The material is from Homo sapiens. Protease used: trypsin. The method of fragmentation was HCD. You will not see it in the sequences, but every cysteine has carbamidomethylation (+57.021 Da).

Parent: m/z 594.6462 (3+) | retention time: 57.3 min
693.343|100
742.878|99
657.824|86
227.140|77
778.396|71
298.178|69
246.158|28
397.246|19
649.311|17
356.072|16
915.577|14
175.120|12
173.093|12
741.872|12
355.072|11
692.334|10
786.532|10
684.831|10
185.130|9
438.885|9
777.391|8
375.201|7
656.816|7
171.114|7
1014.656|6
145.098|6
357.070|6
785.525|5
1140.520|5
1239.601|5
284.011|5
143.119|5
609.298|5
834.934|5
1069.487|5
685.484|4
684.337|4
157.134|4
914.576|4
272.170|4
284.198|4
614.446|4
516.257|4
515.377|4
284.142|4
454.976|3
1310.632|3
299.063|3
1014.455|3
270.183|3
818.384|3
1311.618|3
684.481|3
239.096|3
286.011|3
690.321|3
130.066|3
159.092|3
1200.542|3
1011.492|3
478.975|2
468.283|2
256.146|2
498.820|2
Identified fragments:
175.120  y1
246.158  y2
375.201  y3
690.321  y5
818.384  y6
516.257  y8^2
609.298  y9^2
657.824  y10^2
693.343  y11^2
742.878  y12^2
778.396  y13^2
834.934  y14^2
227.140  b2
298.178  b3
397.246  b4
468.283  b5
649.311  y10-NH3^2
684.337  y11-H2O^2
684.831  y11-NH3^2
270.183  a3
143.119  int. AV-CO
157.134  int. LA-CO
171.114  int. AV
185.130  int. LA
256.146  int. PW-CO
284.142  int. PW
284.198  int. LAV
159.092  Imm-W
Peptide matches:
1. [+42.0106]-ALAVAPWGRQWEEAR: very strong, 99%
Mods: acetylation on the N-terminus | Theoretical neutral mass: 1780.9009 Da | Error: +8.9 ppm | Backbone bonds with an ion: 12 of 14 | Protein match: E3 ubiquitin-protein ligase CBL-C (CBLC, Q9ULV8) | Location: 2-16 | Observed mass: 1780.917 Da